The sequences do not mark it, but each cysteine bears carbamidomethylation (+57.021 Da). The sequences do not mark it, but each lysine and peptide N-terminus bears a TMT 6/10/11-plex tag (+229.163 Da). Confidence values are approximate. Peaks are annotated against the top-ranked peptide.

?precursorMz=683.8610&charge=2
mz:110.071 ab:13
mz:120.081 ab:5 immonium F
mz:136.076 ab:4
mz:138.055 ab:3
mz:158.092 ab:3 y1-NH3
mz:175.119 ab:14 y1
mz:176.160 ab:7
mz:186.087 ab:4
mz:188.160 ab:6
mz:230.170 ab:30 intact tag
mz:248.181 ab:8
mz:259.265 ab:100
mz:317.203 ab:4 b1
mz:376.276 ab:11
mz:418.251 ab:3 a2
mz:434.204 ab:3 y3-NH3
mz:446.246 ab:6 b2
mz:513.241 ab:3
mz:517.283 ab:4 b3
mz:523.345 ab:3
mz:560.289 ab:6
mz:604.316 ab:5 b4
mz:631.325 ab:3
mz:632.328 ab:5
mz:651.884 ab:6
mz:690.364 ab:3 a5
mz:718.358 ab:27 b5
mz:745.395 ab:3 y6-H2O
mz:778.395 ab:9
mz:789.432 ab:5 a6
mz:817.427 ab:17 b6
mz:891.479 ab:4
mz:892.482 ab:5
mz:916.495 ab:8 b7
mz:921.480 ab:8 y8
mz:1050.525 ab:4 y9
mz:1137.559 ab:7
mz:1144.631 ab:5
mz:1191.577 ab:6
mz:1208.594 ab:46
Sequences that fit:
* SEASNVVFER (prob. 99%)
Modified residues: only the fixed ones
Molecular formula: C56[13C]4H96N15[15N]O20
Theoretical neutral mass: 1365.7091 Da
Explained intensity: 37%
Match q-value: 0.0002
From protein: Uncharacterized protein YpgR (ypgR, P54169)
Residues: 144-153
Observed mass: 1365.707 Da
Order not fixed by the main ion series: F8-E9

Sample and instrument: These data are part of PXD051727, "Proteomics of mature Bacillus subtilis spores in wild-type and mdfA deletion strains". The biological material was derived from Bacillus subtilis PY79. Conditions of this sample: strain: PY79; material: mature spores; extract: high pH reversed-phase peptide fraction; fraction: 2. The protein sample was treated with trypsin for digestion. What were the spectra measured on? Orbitrap Fusion.